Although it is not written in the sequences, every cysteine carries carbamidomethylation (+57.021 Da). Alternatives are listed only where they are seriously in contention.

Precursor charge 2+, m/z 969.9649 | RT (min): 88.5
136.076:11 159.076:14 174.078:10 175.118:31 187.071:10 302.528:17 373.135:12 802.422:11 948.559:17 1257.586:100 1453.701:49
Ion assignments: y1 +R at 175.118 | y7 at 802.422 | y12 at 1257.586 | y14 +PV at 1453.701 | b2 +DA at 187.071 | a2 at 159.076
Candidate: DALDAPVPGEGDWAGLAER
Certainty: 90%
Modifications: none
Mass error: +1.7 ppm
Backbone bonds with an ion: 5 of 18
Observed mass: 1937.915 Da
Order not fixed by the main ion series: D1-A2, L3-A5, P6-V7, P8-D12, W13-E18

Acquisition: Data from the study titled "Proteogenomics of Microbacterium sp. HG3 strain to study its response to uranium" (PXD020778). The material is from Microbacterium sp. Proteins were separated by SDS-PAGE, gel bands were excised and digested with trypsin, and peptides were analysed by nanoLC-MS/MS with a 180-min gradient on a Q Exactive HF. Conditions of this sample: strain: HG3. The digestion used trypsin. Source instrument: Q Exactive HF.